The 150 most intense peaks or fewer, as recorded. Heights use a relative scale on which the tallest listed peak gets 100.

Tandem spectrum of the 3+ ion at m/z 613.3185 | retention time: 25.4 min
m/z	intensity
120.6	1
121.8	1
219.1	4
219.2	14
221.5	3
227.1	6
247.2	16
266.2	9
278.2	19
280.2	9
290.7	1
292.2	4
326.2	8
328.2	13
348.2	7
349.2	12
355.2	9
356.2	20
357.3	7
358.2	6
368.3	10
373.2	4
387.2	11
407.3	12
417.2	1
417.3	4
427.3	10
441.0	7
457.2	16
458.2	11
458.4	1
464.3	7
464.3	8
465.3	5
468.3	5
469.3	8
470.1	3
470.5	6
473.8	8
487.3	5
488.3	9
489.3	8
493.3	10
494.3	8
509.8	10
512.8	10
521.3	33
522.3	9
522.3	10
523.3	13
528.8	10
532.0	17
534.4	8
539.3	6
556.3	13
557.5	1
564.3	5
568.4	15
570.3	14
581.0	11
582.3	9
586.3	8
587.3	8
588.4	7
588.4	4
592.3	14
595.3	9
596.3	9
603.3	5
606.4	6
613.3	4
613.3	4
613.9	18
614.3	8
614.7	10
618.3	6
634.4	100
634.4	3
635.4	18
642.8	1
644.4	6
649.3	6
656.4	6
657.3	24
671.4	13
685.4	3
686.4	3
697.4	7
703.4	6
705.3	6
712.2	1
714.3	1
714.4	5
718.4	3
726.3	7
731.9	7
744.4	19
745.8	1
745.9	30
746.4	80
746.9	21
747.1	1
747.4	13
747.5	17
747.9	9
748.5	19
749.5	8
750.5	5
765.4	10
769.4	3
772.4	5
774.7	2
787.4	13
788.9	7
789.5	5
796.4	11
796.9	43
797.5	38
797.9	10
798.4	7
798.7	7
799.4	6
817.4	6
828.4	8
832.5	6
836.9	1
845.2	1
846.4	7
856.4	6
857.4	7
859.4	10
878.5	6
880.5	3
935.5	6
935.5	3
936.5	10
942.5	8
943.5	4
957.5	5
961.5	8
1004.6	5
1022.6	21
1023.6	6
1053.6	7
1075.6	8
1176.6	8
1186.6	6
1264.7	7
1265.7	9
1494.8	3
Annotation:
m/z 219.2: a2
m/z 247.2: b2
m/z 278.2: y2
m/z 348.2: b3
m/z 427.3: b4-H2O
m/z 464.3: y3
m/z 468.3: y8++
m/z 521.3: y4
m/z 522.3: y4 13C
m/z 556.3: b5-H2O
m/z 568.4: y10++
m/z 634.4: y5
m/z 685.4: b6-H2O
m/z 697.4: y12++
m/z 703.4: b6
m/z 745.9: y13++
m/z 747.5: y6
m/z 787.4: y14-H2O++
m/z 796.4: y14++
m/z 878.5: y7
m/z 935.5: y8
m/z 942.5: b9-H2O
m/z 943.5: b9-H2O 13C
m/z 1004.6: y9-H2O
m/z 1022.6: y9
m/z 1023.6: y9 13C
m/z 1186.6: b11-H2O
m/z 1264.7: y11
Candidate: VFTPEEISGMILGK[+58.0055]MK 0.75 / none of these 0.25
Measured neutral mass: 1836.934 Da

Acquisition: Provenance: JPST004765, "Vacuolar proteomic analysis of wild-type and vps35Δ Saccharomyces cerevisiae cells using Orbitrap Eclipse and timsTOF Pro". Taxon: Saccharomyces cerevisiae. Experimental condition: strain: BY4741; material: isolated vacuoles; genotype: vps35 deletion; time: stationary phase. Enzymatic digestion was performed using trypsin. Fragment masses are of low resolution, good to about 0.5 m/z.